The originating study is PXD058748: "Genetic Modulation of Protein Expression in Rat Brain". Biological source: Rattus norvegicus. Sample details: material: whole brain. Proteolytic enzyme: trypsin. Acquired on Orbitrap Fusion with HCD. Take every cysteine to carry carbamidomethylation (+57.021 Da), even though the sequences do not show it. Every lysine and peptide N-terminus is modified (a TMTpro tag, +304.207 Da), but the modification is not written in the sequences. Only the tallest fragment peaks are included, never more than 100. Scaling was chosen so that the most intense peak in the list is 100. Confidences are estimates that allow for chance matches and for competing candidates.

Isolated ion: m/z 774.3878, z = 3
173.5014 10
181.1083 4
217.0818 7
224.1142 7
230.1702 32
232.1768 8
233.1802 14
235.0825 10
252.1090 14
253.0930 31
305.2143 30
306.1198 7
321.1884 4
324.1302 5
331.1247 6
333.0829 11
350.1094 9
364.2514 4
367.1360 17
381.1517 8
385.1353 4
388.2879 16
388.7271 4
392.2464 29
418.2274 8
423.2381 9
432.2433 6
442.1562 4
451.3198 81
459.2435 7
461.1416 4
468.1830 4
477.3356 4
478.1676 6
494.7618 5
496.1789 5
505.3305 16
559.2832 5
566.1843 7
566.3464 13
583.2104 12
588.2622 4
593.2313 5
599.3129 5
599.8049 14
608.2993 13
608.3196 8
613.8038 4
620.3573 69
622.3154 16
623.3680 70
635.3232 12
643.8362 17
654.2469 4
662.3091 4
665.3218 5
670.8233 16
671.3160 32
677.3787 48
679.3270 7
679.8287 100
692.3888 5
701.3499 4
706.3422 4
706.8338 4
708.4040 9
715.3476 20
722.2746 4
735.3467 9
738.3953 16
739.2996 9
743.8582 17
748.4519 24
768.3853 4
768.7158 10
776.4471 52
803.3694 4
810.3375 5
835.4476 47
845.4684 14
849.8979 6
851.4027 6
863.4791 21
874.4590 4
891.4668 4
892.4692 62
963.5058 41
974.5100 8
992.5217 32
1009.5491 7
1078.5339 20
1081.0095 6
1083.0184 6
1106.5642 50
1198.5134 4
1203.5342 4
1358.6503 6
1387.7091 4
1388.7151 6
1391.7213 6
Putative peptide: SLDGVSENHDAGPDGDK [almost certain]
Modifications: only the fixed ones | Elemental formula: C84[13C]14H155N23[15N]4O37 | Theoretical neutral mass: 2320.1428 Da | Mass error: -0.5 ppm | Matched intensity: 76% | Bond coverage: 16 of 16 | Protein match: Erythrocyte membrane protein band 4.1-like 1 (Epb41l1, D4ACZ4) | Residues: 430-446 | Organism: Rattus norvegicus | Neutral mass: 2320.142 Da | Stretches of unproven order: none
Labelled peaks:
| m/z | ion |
|---|---|
| 217.0818 | int SE |
| 224.1142 | int NH-CO |
| 252.1090 | int NH |
| 253.0930 | int HD |
| 305.2143 | intact tag |
| 324.1302 | int HDA |
| 331.1247 | int SEN |
| 364.2514 | a1 |
| 367.1360 | int NHD |
| 381.1517 | int ENH |
| 385.1353 | int PDGD |
| 392.2464 | b1 |
| 418.2274 | y5(2+) |
| 451.3198 | y1 |
| 468.1830 | int SENH |
| 477.3356 | a2 |
| 496.1789 | int ENHD |
| 505.3305 | b2 |
| 566.3464 | y2 |
| 608.2993 | y9(2+) |
| 613.8038 | b9-NH3(2+) |
| 620.3573 | b3 |
| 622.3154 | b9(2+) |
| 623.3680 | y3 |
| 665.3218 | y10(2+) |
| 670.8233 | b10-H2O(2+) |
| 671.3160 | b10-NH3(2+) |
| 677.3787 | b4 |
| 679.8287 | b10(2+) |
| 706.3422 | b11-H2O(2+) |
| 706.8338 | b11-NH3(2+) |
| 715.3476 | b11(2+) |
| 735.3467 | b12-NH3(2+) |
| 738.3953 | y4 |
| 743.8582 | b12(2+) |
| 748.4519 | a5 |
| 768.3853 | precursor-H2O(3+) |
| 768.7158 | precursor-NH3(3+) |
| 776.4471 | b5 |
| 835.4476 | y5 |
| 845.4684 | b6-H2O |
| 849.8979 | b14(2+) |
| 851.4027 | y14(2+) |
| 863.4791 | b6 |
| 874.4590 | y6-H2O |
| 892.4692 | y6 |
| 963.5058 | y7 |
| 974.5100 | b7-H2O |
| 992.5217 | b7 |
| 1078.5339 | y8 |
| 1106.5642 | b8 |
| 1358.6503 | b10 |